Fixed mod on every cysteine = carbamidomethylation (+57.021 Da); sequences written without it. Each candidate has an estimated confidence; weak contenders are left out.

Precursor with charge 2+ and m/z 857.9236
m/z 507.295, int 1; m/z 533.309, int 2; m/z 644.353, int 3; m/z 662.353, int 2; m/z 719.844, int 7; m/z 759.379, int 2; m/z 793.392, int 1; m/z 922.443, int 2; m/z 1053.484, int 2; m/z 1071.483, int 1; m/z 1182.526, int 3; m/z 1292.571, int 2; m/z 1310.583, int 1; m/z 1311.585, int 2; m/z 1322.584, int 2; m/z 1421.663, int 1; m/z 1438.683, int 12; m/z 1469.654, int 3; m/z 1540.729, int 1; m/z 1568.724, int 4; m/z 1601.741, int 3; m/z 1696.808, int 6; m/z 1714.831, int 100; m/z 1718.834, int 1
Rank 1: LYKQEMYDHNFVK
Match confidence: very strong, 99%
Other candidates: none found
Chemical formula: C79H115N19O22S
Monoisotopic mass: 1713.8185 Da
Mass error: +8.3 ppm
Share of listed intensity explained: 94%
Backbone bonds with an ion: 12 of 12
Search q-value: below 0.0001
Organism: Chryseobacterium nematophagum
Stretches of unproven order: none
Explained peaks: y4 (507.295); b4 (533.309); y5 (644.353); b5 (662.353); y11^2 (719.844); y6 (759.379); b6 (793.392); y7 (922.443); y8 (1053.484); b8 (1071.483); y9 (1182.526); y10-H2O (1292.571); y10 (1310.583); b10 (1322.584); y11-NH3 (1421.663); y11 (1438.683); b11 (1469.654); a12 (1540.729); b12 (1568.724); y12 (1601.741); precursor (1714.831)

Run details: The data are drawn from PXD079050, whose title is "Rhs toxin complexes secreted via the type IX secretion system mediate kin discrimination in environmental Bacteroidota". Species of origin: Chryseobacterium nematophagum. Experimental condition: material: culture supernatant (secreted proteins); genotype: wild type; time: overnight culture; extract: TCA precipitation. Peptides were generated by digestion with trypsin. Instrument used: timsTOF HT.